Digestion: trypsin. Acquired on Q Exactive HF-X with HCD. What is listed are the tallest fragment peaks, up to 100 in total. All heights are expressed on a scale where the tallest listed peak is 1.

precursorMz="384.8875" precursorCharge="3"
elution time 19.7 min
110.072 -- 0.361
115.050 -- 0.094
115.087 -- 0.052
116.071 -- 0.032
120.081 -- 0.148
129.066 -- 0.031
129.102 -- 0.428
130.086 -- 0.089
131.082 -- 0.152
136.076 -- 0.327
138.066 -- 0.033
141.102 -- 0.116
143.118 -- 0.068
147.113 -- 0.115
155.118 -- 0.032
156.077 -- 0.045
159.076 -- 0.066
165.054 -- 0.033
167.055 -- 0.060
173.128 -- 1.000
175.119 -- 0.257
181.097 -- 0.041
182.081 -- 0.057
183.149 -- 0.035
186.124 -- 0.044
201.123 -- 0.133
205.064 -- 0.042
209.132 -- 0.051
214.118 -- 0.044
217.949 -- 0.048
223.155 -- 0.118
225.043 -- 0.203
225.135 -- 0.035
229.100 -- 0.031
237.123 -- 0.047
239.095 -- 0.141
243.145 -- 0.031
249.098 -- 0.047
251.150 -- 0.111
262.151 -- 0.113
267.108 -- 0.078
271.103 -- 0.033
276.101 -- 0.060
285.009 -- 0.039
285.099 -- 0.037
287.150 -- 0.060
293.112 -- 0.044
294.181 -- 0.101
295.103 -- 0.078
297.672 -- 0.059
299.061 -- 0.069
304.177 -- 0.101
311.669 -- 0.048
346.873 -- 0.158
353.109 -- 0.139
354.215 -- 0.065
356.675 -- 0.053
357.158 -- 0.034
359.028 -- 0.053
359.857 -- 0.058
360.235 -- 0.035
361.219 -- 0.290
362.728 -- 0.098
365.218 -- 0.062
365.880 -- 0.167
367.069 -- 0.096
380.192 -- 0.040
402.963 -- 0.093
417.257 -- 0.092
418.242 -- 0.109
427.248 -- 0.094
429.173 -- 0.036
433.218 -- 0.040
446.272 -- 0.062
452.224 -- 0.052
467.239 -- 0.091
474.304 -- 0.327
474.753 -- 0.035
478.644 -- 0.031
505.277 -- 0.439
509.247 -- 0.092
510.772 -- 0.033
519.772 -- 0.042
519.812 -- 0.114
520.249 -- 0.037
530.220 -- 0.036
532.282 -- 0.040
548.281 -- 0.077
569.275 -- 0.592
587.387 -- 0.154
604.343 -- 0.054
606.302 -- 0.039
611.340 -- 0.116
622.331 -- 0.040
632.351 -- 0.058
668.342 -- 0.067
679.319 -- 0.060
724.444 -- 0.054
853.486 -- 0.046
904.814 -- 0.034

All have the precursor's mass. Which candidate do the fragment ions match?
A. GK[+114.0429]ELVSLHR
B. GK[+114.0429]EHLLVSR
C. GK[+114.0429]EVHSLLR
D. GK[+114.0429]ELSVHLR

B = GK[+114.0429]EHLLVSR.

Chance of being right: 99%
Assignments:
imm(H) 110.072
y1 175.119
y2 262.151
y6-NH3(2+) 354.215
y3 361.219
y6(2+) 362.728
y8(3+) 365.880
y7-H2O(2+) 418.242
y7(2+) 427.248
y4 474.304
y5 587.387
y6 724.444
y7 853.486